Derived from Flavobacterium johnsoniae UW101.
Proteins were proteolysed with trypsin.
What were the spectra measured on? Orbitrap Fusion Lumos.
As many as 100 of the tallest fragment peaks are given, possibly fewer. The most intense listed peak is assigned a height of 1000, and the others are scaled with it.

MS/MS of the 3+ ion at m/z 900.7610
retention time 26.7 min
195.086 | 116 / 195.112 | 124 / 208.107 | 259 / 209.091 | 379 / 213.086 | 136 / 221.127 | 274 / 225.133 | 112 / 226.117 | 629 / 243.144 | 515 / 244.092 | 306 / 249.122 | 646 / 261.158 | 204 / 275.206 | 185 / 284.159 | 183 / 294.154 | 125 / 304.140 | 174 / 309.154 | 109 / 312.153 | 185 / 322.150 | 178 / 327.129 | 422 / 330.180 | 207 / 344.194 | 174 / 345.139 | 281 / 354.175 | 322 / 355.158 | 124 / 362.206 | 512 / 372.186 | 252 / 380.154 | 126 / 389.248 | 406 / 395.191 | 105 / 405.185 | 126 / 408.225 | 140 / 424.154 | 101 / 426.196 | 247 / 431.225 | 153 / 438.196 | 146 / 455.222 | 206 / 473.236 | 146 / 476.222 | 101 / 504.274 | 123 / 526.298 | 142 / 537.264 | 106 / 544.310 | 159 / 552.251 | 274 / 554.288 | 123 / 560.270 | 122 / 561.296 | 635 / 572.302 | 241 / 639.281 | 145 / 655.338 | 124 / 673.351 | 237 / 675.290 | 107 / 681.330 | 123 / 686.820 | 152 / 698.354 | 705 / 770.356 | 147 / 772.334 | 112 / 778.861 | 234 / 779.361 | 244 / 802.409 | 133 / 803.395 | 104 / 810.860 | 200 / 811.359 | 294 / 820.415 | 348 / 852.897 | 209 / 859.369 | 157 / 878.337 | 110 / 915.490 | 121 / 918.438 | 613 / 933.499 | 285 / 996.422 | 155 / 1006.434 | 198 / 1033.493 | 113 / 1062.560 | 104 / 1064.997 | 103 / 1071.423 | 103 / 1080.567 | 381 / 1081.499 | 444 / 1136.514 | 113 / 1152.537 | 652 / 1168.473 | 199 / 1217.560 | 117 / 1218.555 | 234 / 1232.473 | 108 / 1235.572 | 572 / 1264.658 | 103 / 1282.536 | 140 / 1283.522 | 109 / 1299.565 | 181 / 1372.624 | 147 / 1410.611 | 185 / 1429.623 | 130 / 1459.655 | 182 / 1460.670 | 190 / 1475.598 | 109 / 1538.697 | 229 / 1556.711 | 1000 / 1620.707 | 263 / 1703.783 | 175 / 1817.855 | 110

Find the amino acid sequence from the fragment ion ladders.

Precursor neutral mass is 2699.261 Da (m/z 900.7610, charge state 3+).

y series | from C-terminus | start H2O + H+ (19.018):
y2 275.206: +256.188 = perhaps K + K
y3 389.248: +114.042 = N
y4 504.274: +115.026 = D
y5 561.296: +57.022 = G
y6 698.354: +137.058 = H
y8 918.438: +220.084 = a gap that could be G + Y
y9 1081.499: +163.061 = Y
y10 1152.537: +71.038 = A
y11 1299.565: +147.028 = M(+15.99)
y(n) 1620.707: +321.142 = an unresolved gap
Taking the last y ion from MH+ leaves 1079.56 = an unresolved gap

b series, N-terminal end first, starting from the mass of a proton (1.007):
b2 243.144: +242.137 = a gap that could be E + L/I, or K + N
b3 372.186: +129.042 = E
b4 473.236: +101.050 = T
b5 572.302: +99.066 = V
b6 673.351: +101.049 = T
b7 820.415: +147.064 = F
b8 933.499: +113.084 = L/I
b9 1080.567: +147.068 = F
b11 1264.658: +184.091 = a gap that could be P + S

The complement of y 1299.565 lies 137.05 from b 1264.658: H

That gives {242.137}ETVTFLF{184.091}HM[Oxidation]AY{220.084}HGDN{256.188}; these steps do not settle the rest. Leu and Ile weigh the same, so both are written L.

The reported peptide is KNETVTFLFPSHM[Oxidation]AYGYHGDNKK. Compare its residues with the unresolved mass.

242.137 Da is KN, whose residues add up to 242.138.
184.091 Da is PS, whose residues add up to 184.085.
220.084 Da is GY, whose residues add up to 220.085.
256.188 Da is KK, whose residues add up to 256.190.
Whole peptide: calculated 2699.280 Da, measured 2699.261.

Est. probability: 99%
Interpreted peaks:
m/z 195.09: int(HG)
m/z 221.13: int(TF-CO)
m/z 225.13: b2-H2O
m/z 226.12: b2-NH3
m/z 243.14: b2
m/z 244.09: int(NE)
m/z 249.12: int(TF)
m/z 261.16: int(FL)
m/z 275.21: y2
m/z 304.14: int(PSH-H2O)
m/z 322.15: int(PSH)
m/z 327.13: int(NET-H2O)
m/z 344.19: a3
m/z 345.14: int(NET)
m/z 354.18: b3-H2O
m/z 355.16: b3-NH3
m/z 362.21: int(TFL)
m/z 372.19: b3
m/z 389.25: y3
m/z 408.23: int(FLF)
m/z 424.15: int(HGDN)
m/z 455.22: b4-H2O
m/z 473.24: b4
m/z 504.27: y4
m/z 554.29: b5-H2O
m/z 561.30: y5
m/z 572.30: b5
m/z 655.34: b6-H2O
m/z 673.35: b6
m/z 681.33: y6-NH3
m/z 698.35: y6
m/z 778.86: y14-CH4SO++
m/z 779.36: y14-CH4SO++ iso1
m/z 802.41: b7-H2O
m/z 803.40: b7-NH3
m/z 810.86: y14++
m/z 811.36: y14++ iso1
m/z 820.42: b7
m/z 915.49: b8-H2O
m/z 918.44: y8
m/z 933.50: b8
m/z 1062.56: b9-H2O
m/z 1065.00: y18++
m/z 1080.57: b9
m/z 1081.50: y9
m/z 1152.54: y10
m/z 1235.57: y11-CH4SO
m/z 1264.66: b11
m/z 1282.54: y11-NH3
m/z 1299.57: y11
m/z 1372.62: y12-CH4SO
m/z 1459.66: y13-CH4SO
m/z 1460.67: y13-CH4SO iso1
m/z 1556.71: y14-CH4SO
m/z 1620.71: y14
m/z 1703.78: y15-CH4SO